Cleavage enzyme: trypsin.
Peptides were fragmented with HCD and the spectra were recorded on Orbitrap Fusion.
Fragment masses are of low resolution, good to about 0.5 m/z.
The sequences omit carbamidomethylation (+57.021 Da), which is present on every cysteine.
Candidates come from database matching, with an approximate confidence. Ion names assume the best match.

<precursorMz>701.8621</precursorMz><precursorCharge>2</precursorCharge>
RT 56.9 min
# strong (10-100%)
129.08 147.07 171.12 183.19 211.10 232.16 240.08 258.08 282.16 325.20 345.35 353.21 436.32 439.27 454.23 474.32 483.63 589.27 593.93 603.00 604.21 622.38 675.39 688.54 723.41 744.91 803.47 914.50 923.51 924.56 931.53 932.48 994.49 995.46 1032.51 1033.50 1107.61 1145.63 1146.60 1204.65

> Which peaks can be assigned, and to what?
[(232.16, "y2"), (345.35, "y3"), (474.32, "y4"), (589.27, "y5"), (803.47, "y7"), (931.53, "y8"), (1032.51, "y9"), (1145.63, "y10"), (258.08, "b2"), (914.50, "y8-NH3"), (240.08, "b2-H2O"), (353.21, "b3-H2O"), (454.23, "b4-H2O"), (932.48, "y8 M+1"), (1033.50, "y9 M+1"), (1146.60, "y10 M+1")]

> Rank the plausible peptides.
EQLTQTLDELGR (0.99)

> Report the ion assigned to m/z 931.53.
That's y8 at m/z 931.53, in other words the last 8 residues (QTLDELGR), charge 1+.

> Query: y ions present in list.
y2, y3, y4, y5, y7, y8, y9 and y10.

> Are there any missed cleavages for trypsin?
It has none.